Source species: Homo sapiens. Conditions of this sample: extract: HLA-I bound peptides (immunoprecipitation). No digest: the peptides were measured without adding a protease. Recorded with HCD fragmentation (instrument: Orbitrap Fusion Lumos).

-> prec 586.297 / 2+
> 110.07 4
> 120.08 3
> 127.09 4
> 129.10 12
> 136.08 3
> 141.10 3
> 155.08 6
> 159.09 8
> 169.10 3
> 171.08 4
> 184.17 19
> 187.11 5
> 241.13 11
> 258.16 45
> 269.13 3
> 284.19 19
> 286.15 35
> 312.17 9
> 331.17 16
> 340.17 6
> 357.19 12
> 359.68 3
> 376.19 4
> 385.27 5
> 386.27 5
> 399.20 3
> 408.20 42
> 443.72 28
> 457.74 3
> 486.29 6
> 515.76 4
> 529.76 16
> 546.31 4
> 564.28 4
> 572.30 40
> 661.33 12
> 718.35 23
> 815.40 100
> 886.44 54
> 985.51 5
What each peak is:
ion	m/z
y4	376.19
y6 +ST	564.28
y7 +P	661.33
y7 2+	331.17
y8 +G	718.35
y8 2+	359.68
y9 +P	815.40
y9 2+	408.20
y10 +A	886.44
y10 2+	443.72
y11 +V	985.51
b2 +WV	286.15
b3 +A	357.19
y9-H2O 2+	399.20
a2	258.16
int(PG-CO)	127.09
int(AP-CO)	141.10
int(PG)	155.08
int(AP)	169.10
imm W	159.09
Putative peptide: WVAPGPSTGSGR, probability 99%
Modifications: none
Intensity explained: 70%
Backbone bonds with an ion: 7 of 11
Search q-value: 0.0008